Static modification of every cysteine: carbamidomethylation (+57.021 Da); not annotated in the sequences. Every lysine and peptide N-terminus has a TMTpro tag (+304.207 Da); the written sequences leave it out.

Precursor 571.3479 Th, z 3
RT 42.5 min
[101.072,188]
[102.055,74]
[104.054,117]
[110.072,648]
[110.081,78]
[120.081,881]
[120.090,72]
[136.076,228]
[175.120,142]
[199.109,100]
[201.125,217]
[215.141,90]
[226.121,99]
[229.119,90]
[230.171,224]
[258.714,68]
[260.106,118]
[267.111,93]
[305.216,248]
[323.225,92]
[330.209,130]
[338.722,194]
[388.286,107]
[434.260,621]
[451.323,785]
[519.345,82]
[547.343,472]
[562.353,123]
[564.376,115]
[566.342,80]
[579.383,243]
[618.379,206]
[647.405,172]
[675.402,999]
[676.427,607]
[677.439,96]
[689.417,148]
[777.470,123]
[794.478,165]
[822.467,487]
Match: ELQFITPQK
Estimated probability: 99%
Modified residues: only the fixed ones; Formula: C67[13C]14H132N14[15N]4O21; Monoisotopic mass: 1711.0166 Da; Protein: Protein WWC2 (Wwc2, Q6NXJ0); Residues: 357-365; Species: Mus musculus; Neutral mass: 1711.022 Da; Order not fixed by the main ion series: none
Assignments:
imm Q: 101.07
imm E: 102.06
imm F: 120.08
int TP: 199.11
int IT: 215.14
int PQ: 226.12
tag ion: 305.22
y3-NH3++: 330.21
y3++: 338.72
b1+: 434.26
y1+: 451.32
a2+: 519.35
b2+: 547.34
y2-NH3+: 562.35
y2+: 579.38
a3+: 647.41
b3+: 675.40
y3+: 676.43
y4+: 777.47
a4+: 794.48
b4+: 822.47

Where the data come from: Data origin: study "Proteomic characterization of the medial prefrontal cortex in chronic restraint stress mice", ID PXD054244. Sample: Mus musculus. Sample conditions: material: medial prefrontal cortex. Protease for the digest: trypsin. Spectra were acquired on Orbitrap Fusion Lumos.